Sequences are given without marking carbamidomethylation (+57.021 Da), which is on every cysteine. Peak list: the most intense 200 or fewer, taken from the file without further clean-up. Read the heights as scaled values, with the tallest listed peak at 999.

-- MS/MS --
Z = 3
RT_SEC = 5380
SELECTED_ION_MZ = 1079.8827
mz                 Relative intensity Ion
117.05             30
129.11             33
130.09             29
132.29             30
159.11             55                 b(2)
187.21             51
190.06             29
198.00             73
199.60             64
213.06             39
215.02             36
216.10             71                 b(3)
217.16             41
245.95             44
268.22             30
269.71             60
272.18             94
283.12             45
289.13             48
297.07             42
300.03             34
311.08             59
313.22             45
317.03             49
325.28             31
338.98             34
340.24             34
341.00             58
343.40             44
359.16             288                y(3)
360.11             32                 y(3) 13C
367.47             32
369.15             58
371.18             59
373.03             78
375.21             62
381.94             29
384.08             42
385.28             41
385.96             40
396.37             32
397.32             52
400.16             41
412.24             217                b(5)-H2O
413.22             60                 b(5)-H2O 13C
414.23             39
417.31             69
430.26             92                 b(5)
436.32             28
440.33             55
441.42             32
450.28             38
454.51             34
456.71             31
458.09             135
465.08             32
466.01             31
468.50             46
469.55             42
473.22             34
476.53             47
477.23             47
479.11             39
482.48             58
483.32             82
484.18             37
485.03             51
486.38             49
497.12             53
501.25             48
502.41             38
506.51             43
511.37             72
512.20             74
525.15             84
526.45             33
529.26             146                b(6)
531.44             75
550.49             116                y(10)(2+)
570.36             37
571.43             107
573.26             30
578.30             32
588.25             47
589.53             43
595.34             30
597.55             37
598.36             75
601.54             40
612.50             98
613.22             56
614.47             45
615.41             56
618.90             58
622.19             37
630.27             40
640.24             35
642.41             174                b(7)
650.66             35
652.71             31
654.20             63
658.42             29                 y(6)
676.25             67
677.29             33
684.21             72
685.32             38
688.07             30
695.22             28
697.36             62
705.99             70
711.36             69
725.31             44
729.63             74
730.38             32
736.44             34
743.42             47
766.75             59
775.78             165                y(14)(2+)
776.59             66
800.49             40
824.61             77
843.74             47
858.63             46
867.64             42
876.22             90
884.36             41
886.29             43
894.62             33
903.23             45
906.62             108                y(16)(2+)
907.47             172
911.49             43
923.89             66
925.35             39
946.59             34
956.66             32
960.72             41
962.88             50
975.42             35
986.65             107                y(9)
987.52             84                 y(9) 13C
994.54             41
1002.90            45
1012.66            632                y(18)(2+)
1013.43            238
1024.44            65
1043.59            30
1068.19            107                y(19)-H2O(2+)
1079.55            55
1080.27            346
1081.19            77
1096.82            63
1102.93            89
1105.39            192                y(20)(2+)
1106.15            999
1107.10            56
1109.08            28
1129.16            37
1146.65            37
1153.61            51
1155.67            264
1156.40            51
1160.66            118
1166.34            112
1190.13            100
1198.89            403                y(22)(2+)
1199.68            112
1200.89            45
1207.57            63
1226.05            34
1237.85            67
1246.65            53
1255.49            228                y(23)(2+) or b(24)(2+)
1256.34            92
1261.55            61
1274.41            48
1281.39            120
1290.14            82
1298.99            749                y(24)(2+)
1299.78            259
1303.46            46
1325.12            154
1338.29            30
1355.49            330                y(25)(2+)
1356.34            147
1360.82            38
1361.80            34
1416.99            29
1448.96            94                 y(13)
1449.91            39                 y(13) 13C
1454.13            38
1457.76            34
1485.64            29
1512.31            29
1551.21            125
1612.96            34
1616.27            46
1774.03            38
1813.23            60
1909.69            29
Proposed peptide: ASGVDVISLSVGEPDFDTPDHIKEAAIDAIR
Chance of being right: 0.99
Mods: none
Mass error: +1.9 ppm
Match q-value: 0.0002
Residues the ladder does not order: A1-S2, V4-D5, S8-L9, S10-V11, G12-E13, P14-D15, F16-D17, P19-H21, K23-A25, A26-D28, A29-R31

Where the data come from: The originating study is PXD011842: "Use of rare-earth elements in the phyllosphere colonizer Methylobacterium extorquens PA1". Source species: Methylorubrum extorquens PA1. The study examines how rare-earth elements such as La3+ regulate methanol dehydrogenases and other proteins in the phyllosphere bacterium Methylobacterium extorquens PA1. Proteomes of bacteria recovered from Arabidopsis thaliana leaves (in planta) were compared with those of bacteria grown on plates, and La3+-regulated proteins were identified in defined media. Recorded for this sample: strain: PA1; material: bacterial cells. For digestion, trypsin was used. Acquisition: HCD on Orbitrap Fusion. Fragment tolerance: 0.5 m/z.